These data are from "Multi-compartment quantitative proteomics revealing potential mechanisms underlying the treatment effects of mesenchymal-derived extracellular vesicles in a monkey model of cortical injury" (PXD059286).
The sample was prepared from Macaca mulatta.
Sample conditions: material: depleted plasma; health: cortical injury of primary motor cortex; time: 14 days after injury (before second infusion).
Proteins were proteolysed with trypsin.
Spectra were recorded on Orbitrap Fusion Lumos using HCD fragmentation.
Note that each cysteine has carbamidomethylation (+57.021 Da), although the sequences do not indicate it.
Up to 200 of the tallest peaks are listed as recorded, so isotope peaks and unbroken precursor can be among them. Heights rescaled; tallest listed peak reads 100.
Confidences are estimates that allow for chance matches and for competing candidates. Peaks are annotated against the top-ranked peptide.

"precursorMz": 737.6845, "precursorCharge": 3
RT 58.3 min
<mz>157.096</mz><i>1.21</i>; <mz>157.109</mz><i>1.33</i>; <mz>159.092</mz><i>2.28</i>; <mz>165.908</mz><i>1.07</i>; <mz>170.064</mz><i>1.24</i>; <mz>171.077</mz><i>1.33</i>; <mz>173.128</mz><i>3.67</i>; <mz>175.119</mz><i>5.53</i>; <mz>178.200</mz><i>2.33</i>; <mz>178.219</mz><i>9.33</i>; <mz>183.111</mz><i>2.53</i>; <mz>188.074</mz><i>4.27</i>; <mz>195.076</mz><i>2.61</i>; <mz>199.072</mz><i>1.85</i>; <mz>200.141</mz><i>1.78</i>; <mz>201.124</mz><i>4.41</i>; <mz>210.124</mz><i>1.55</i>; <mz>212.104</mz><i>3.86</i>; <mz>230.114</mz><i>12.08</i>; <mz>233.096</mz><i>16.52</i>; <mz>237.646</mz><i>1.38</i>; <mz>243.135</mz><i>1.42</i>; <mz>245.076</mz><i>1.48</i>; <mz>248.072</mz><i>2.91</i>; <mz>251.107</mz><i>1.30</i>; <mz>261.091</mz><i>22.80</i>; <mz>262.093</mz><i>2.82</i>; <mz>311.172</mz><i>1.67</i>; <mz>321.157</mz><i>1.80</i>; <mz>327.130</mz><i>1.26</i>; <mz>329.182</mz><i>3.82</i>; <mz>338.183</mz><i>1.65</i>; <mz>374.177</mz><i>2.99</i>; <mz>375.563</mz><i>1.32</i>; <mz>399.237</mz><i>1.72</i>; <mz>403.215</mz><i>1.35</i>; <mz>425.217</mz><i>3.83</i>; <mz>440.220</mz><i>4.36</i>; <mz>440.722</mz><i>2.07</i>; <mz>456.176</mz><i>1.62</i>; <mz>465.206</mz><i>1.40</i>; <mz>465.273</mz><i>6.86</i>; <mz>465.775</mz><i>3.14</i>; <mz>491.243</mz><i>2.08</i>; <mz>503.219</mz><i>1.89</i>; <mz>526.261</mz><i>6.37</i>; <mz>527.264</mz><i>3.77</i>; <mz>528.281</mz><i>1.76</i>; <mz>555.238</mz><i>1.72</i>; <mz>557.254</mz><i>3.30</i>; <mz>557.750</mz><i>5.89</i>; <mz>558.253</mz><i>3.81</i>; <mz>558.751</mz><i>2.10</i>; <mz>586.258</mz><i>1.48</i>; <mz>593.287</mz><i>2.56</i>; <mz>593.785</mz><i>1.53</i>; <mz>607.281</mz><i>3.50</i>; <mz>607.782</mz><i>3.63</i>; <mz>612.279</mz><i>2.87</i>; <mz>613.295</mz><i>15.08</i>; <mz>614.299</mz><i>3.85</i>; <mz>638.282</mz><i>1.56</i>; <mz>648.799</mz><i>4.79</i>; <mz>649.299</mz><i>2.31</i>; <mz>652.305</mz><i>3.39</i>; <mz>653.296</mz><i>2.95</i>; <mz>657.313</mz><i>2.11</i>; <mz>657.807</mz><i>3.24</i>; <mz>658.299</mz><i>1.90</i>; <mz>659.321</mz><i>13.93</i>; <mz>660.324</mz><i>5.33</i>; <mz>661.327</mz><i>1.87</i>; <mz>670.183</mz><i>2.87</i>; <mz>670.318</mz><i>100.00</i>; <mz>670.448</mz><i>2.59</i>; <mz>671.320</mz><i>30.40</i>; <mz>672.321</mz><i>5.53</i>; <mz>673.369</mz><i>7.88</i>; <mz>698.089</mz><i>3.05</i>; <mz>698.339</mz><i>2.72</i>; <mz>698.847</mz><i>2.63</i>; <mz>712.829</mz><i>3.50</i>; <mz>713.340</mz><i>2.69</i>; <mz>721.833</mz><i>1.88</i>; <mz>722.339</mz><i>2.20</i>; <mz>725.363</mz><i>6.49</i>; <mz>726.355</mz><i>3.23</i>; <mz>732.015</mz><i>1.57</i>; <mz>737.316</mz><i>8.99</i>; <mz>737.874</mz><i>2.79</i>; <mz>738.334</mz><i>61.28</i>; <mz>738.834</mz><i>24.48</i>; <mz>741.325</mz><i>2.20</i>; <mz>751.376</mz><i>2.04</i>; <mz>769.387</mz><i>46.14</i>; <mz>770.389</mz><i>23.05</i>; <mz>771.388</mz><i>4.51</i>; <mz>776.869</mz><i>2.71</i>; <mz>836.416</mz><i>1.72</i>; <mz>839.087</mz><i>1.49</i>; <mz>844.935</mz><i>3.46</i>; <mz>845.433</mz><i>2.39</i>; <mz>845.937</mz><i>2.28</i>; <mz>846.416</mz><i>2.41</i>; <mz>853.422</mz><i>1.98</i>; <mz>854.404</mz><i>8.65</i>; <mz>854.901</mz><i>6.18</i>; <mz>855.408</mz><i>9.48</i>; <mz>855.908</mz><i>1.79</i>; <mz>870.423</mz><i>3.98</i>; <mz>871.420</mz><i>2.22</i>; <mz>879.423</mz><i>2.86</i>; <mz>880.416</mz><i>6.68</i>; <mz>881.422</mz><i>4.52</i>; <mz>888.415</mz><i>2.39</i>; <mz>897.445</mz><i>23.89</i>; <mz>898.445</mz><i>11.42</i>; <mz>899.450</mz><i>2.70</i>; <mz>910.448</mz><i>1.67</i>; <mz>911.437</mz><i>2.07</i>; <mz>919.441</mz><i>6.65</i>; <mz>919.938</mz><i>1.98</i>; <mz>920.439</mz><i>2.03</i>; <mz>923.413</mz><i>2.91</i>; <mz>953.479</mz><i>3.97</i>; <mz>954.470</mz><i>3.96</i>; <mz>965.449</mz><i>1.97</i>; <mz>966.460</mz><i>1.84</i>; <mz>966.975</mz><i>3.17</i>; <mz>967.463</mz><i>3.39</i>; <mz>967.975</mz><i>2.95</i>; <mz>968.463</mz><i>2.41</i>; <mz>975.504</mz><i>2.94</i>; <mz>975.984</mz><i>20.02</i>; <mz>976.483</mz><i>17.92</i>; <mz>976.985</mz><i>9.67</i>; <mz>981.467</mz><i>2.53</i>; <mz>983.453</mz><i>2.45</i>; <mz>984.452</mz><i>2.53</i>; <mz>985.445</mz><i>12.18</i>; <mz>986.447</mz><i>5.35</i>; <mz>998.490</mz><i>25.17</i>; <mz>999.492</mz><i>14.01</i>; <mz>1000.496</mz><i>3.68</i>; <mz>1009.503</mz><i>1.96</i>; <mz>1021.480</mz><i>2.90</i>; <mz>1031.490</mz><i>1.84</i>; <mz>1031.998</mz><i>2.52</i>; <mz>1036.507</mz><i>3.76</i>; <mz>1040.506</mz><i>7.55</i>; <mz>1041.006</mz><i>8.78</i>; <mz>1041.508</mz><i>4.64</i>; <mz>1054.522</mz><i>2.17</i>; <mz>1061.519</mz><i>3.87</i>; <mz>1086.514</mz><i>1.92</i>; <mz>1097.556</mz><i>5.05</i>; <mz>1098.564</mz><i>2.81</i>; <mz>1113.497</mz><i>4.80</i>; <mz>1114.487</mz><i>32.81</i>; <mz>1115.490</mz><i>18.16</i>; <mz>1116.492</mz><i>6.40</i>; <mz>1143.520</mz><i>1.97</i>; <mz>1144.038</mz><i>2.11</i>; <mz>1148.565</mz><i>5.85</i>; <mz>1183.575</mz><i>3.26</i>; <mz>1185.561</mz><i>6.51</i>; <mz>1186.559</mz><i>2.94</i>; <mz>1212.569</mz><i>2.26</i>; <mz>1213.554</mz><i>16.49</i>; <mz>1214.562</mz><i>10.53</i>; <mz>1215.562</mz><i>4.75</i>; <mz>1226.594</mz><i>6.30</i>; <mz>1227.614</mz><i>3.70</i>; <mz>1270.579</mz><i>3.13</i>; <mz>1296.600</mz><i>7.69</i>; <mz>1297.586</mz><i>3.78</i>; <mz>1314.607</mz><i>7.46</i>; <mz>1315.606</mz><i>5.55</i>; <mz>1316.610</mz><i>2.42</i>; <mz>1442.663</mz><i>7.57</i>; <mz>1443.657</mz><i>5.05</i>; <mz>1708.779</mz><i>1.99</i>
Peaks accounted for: 175.119 = y1, 338.183 = y2, 425.217 = y3, 526.261 = y4, 613.295 = y5, 670.318 = y6, 769.387 = y7, 897.445 = y8, 998.490 = y9, 1097.556 = y10, 1226.594 = y11, 776.869 = y15++, 919.441 = y17++, 975.984 = y18++, 1040.506 = y19++, 261.091 = b2, 374.177 = b3, 503.219 = b4, 659.321 = b5, 870.423 = b8, 985.445 = b9, 1114.487 = b10, 557.750 = b10++, 1213.554 = b11, 607.281 = b11++, 1314.607 = b12, 657.807 = b12++, 1442.663 = b13, 721.833 = b13++, 157.109 = y1-H2O, 321.157 = y2-NH3, 652.305 = y6-H2O, 653.296 = y6-NH3, 751.376 = y7-H2O, 880.416 = y8-NH3, 440.220 = y8-H2O++, 981.467 = y9-NH3, 491.243 = y9-NH3++, 846.416 = y16-NH3++, 966.975 = y18-H2O++, 967.463 = y18-NH3++, 1031.490 = y19-H2O++, 1296.600 = b12-H2O, 1297.586 = b12-NH3, 648.799 = b12-H2O++, 712.829 = b13-H2O++, 233.096 = a2, 1185.561 = a11, 732.015 = parent-NH3+++, 157.096 = int(VG), 173.128 = int(VT-CO), 201.124 = int(VT), 212.104 = int(PGG), 230.114 = int(TQ), 243.135 = int(EL), 245.076 = int(N[+0.9840]E), 311.172 = int(VTQ-H2O), 327.130 = int(PGGN[+0.9840]), 329.182 = int(VTQ), 399.237 = int(LER), 456.176 = int(PGGN[+0.9840]E), 528.281 = int(ELER), 262.093 = b2 isotope, 440.722 = y8-H2O++ isotope, 527.264 = y4 isotope, 558.253 = b10++ isotope, 558.751 = b10++ 2nd isotope, 607.782 = b11++ isotope, 614.299 = y5 isotope, 649.299 = b12-H2O++ isotope, 660.324 = b5 isotope, 661.327 = b5 2nd isotope, 671.320 = y6 isotope, 672.321 = y6 2nd isotope, 722.339 = b13++ isotope, 770.389 = y7 isotope, 771.388 = y7 2nd isotope, 871.420 = b8 isotope, 881.422 = y8-NH3 isotope, 898.445 = y8 isotope, 899.450 = y8 2nd isotope, 919.938 = y17++ isotope, 920.439 = y17++ 2nd isotope, 976.483 = y18++ isotope, 976.985 = y18++ 2nd isotope, 986.447 = b9 isotope, 999.492 = y9 isotope, 1000.496 = y9 2nd isotope, 1031.998 = y19-H2O++ isotope, 1041.006 = y19++ isotope, 1041.508 = y19++ 2nd isotope, 1098.564 = y10 isotope, 1115.490 = b10 isotope, 1116.492 = b10 2nd isotope, 1186.559 = a11 isotope, 1214.562 = b11 isotope, 1215.562 = b11 2nd isotope, 1315.606 = b12 isotope, 1316.610 = b12 2nd isotope, 1443.657 = b13 isotope
Interpretation: MELERPGGN[+0.9840]EVTQVGSTSYR
Assignment confidence: 0.98
Competing matches: none
PTMs: deamidation on N9
Chemical formula: C91H147N27O35S
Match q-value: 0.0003
Order taken from the database: P6-G8